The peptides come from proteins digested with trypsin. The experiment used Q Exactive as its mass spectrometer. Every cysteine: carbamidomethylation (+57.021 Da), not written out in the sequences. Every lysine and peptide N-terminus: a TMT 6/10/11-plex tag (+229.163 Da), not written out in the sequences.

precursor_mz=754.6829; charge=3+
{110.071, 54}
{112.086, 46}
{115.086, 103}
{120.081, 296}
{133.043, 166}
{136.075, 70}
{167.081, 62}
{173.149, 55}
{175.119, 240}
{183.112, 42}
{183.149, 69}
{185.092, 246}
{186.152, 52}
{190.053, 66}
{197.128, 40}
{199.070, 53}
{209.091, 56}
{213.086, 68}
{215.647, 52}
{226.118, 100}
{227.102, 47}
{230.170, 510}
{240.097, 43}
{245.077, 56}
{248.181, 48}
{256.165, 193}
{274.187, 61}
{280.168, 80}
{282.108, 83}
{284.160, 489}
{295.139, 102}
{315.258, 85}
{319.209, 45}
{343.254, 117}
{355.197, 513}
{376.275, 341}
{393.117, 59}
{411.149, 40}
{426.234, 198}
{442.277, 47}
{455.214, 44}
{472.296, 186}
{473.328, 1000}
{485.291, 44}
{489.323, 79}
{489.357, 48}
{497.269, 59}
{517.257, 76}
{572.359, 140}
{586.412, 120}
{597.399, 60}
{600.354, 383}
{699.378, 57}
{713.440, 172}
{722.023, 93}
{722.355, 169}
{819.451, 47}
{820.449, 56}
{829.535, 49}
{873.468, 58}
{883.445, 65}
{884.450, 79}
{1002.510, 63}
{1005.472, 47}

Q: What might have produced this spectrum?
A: LEQLCEEFS(ph)EEERVR (0.99)

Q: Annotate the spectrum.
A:
112.086  imm(R-NH3)
120.081  imm(F)
133.043  imm(C(cam))
175.119  y1
215.647  y3++
230.170  whole tag
274.187  y2
280.168  y4++
315.258  a1
343.254  b1
472.296  b2
517.257  y8-H3PO4++
572.359  a3
600.354  b3
713.440  b4
722.023  p-H3PO4+++
722.355  p-H3PO4+++ 13C
873.468  b5
1002.510  b6

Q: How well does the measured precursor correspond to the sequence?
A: The calculated value is m/z 754.6819, and the resulting error is +1.3 ppm.

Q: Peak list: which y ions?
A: y1, y2, y3 and y4.

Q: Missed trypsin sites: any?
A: Total missed: 1 (after R13).